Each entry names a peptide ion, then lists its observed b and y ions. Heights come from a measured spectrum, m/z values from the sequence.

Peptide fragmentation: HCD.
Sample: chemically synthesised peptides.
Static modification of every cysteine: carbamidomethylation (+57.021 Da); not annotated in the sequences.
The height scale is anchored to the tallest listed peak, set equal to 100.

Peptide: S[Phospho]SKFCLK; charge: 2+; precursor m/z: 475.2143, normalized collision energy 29
[147.113, 15] <y1>
[260.197, 9] <y2>
[348.199, 7] <y5(2+)>
[391.715, 9] <y6(2+)>
[420.228, 15] <y3>
[567.296, 100] <y4>
[695.391, 5] <y5>
[782.423, 3] <y6>

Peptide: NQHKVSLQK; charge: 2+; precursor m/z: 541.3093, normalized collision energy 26
[147.113, 55] <y1>
[243.109, 45] <b2>
[275.171, 19] <y2>
[380.168, 26] <b3>
[420.259, 93] <y7(2+)>
[468.257, 37] <b8(2+)>
[475.287, 34] <y4>
[484.288, 10] <y8(2+)>
[508.263, 23] <b4>
[574.356, 34] <y5>
[607.331, 28] <b5>
[702.451, 51] <y6>
[807.447, 7] <b7>
[839.510, 100] <y7>
[935.506, 38] <b8>

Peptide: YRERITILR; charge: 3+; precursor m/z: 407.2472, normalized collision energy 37
[175.119, 100] <y1>
[288.203, 41] <y2>
[320.172, 14] <b2>
[359.703, 2] <b5(2+)>
[386.264, 15] <y6(2+)>
[401.287, 39] <y3>
[410.227, 27] <b6(2+)>
[449.214, 8] <b3>
[450.785, 32] <y7(2+)>
[466.769, 17] <b7(2+)>
[502.335, 73] <y4>
[523.311, 8] <b8(2+)>
[605.315, 3] <b4>
[615.419, 25] <y5>

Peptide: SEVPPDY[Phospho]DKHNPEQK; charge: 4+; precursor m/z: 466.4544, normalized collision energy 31
[147.113, 18] <y1>
[217.082, 76] <b2>
[275.171, 12] <y2>
[316.150, 4] <b3>
[376.688, 9] <y6(2+)>
[440.735, 9] <y7(2+)>
[484.205, 21] <y11(3+)>
[501.267, 22] <y4>
[516.556, 100] <y12(3+)>
[615.310, 11] <y5>
[619.764, 10] <y9(2+)>
[677.277, 10] <y10(2+)>
[725.804, 74] <y11(2+)>
[752.369, 9] <y6>
[774.330, 11] <y12(2+)>